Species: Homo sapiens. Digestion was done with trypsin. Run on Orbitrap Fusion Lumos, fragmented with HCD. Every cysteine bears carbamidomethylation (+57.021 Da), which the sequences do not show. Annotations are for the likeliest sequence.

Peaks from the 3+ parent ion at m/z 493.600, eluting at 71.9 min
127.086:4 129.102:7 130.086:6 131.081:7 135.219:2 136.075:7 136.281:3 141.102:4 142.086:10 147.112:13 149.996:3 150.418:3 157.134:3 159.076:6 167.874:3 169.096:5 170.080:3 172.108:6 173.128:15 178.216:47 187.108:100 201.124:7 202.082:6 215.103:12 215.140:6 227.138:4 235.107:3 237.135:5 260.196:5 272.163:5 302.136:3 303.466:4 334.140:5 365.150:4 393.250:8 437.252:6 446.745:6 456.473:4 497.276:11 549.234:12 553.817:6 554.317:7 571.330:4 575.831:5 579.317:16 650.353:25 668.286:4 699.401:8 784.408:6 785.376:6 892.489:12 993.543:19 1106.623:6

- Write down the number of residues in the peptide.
  13 residues in total.

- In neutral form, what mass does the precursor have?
  1477.778 Da; that is (m/z − 1.00728) times 3.

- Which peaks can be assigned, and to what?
  147.112 y1, 393.250 y3, 579.317 y5, 650.353 y6, 892.489 y7, 446.745 y7^2, 993.543 y8, 497.276 y8^2, 1106.623 y9, 553.817 y9^2, 215.103 b2, 302.136 b3, 129.102 y1-H2O, 130.086 y1-NH3, 187.108 a2, 131.081 SA-CO internal, 159.076 SA internal, 215.140 LT internal, 272.163 SAL internal, 334.140 ADF internal, 554.317 y9^2 iso1

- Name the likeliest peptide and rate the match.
  DVSALTK[+114.0429]AADFVK (99%)

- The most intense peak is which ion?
  The signal at m/z 187.108 is annotated a2: the first 2 residues (DV), charge 1+, minus CO.